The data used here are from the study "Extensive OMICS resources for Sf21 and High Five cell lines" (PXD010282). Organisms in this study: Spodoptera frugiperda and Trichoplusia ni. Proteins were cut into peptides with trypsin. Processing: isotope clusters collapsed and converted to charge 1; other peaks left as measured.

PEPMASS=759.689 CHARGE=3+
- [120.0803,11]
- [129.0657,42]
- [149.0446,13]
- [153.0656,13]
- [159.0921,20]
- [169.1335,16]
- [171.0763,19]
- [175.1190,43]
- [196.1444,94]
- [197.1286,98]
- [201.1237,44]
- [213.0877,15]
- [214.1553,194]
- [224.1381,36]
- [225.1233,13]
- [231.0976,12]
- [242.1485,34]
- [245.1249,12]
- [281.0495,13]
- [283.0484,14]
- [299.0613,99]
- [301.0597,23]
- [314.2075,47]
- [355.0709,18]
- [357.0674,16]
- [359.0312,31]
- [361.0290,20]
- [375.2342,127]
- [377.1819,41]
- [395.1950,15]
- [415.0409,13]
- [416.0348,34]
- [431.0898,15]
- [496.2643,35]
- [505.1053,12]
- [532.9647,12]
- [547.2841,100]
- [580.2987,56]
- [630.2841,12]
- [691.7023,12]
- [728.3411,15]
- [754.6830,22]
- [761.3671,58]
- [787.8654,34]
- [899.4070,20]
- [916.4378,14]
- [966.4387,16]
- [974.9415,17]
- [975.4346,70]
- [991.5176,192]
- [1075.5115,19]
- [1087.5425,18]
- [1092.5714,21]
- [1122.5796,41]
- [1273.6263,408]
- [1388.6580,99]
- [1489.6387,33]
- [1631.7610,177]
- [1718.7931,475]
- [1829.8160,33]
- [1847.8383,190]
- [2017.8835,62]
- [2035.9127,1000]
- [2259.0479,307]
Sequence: QISTESGWDNPFRPDGDLSR [0.99]
PTMs: none; Elemental formula: C97H145N29O35; Share of listed intensity explained: 67%; Cleavages seen: 12 of 19; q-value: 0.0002; Stretches of unproven order: Q1-I2, P11-D15, G16-D17, L18-S19
Fragment matches: 120.08 = immonium F, 159.09 = immonium W, 175.12 = y_1, 201.12 = internal IS, 213.09 = internal PD, 214.16 = a_2, 224.14 = b_2-H2O, 225.12 = b_2-NH3, 231.10 = internal TE, 242.15 = b_2, 245.12 = y_2-NH3, 375.23 = y_3, 547.28 = y_5, 580.30 = y_10²⁺, 787.87 = y_13²⁺, 966.44 = y_17-NH3²⁺, 974.94 = y_17²⁺, 1273.63 = y_11, 1388.66 = y_12, 1631.76 = y_14, 1718.79 = y_15, 1829.82 = y_16-H2O, 1847.84 = y_16, 2017.88 = y_18-H2O, 2035.91 = y_18